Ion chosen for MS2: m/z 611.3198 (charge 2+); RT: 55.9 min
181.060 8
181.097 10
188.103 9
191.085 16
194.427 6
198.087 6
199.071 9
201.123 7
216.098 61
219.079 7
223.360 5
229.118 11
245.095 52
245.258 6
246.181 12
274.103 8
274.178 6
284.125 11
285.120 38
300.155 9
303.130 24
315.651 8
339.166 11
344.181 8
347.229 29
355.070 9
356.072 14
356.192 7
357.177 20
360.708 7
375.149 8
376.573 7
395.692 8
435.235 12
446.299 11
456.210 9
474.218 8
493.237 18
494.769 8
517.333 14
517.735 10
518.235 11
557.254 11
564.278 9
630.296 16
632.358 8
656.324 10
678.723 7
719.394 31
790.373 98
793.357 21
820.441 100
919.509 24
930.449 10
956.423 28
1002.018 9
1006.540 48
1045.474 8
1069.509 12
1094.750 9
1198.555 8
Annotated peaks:
188.103,a2
198.087,b2-H2O
199.071,b2-NH3
201.123,int. VT
216.098,b2
246.181,y2
274.103,int. SDA
285.120,b3-H2O
303.130,b3
347.229,y3
375.149,int. TSDA
446.299,y4
494.769,y10-H2O 2+
517.333,y5
632.358,y6
719.394,y7
820.441,y8
919.509,y9
1006.540,y10
Hits:
1. TNSVTSDAVTVK, firm
Calculated monoisotopic mass: 1220.6248 Da | Mass error: +0.2 ppm | Intensity explained: 44% | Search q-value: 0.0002 | Protein match: Ribosomal subunit interface protein (CT1634, Q8KBZ6) | Protein's organism: Chlorobaculum tepidum | Observed mass: 1220.625 Da

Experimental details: This one is from Chlorobaculum tepidum TLS. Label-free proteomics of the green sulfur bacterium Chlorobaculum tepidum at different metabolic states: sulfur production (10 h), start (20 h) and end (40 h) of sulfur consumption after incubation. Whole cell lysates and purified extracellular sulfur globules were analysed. Conditions of this sample: material: whole cell lysate; time: 40 hours post incubation. The sample was digested using trypsin. Spectra were acquired by HCD fragmentation.